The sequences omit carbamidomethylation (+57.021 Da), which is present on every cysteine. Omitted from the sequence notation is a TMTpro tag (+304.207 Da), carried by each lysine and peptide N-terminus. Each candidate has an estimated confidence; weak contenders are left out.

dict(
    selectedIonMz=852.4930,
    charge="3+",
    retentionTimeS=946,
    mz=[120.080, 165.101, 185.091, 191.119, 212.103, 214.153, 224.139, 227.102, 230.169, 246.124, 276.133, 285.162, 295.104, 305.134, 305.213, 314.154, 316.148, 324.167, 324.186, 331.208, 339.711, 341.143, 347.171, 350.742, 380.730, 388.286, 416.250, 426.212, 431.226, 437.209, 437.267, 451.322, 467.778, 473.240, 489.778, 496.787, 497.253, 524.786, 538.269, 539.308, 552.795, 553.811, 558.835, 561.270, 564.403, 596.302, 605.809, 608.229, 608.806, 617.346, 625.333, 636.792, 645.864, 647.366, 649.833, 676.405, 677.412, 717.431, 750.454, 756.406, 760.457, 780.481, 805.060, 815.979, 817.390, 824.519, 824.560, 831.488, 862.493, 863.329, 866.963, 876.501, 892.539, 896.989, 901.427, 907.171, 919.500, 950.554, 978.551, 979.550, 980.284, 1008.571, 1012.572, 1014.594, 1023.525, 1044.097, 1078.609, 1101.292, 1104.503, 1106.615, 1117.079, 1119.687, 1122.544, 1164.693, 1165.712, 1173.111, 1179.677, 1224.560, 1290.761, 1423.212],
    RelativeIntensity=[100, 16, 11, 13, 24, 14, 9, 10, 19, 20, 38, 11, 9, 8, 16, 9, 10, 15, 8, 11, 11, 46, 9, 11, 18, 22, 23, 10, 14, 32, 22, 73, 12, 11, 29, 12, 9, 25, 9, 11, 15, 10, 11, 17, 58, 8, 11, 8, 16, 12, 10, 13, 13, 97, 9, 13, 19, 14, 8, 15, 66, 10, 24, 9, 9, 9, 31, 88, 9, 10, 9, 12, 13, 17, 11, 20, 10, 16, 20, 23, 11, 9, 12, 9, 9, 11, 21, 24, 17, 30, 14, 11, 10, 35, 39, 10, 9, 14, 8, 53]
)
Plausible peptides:
* GGLDLAFQLATPNEIFLK (confidence 0.99)
Chemical formula: C107[13C]14H193N23[15N]4O32 | Backbone bonds with an ion: 10 of 17 | Protein's organism: Homo sapiens | Neutral mass: 2554.457 Da | Order not shown by the fragments: G1-L3, L9-T11, P12-E14, I15-F16
Marked peaks: imm(F) (120.080), intact tag (305.213), internal PNE (341.143), internal AFQ (347.171), y1 (451.322), y2 (564.403), b4 (647.366), b5 (760.457), y4 (824.560), b6 (831.488), b7 (978.551), b7 isotope (979.550), y15++ (1012.572), b8 (1106.615), y7 (1164.693)

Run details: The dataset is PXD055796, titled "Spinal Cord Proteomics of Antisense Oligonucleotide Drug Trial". The sample comes from Homo sapiens. Sample details: run type: fraction series; material: spinal cord tissue; extract: high-pH reversed-phase peptide fraction; fraction: 25. Digest: trypsin. The measurements used Orbitrap Astral as the mass spectrometer and HCD for fragmentation.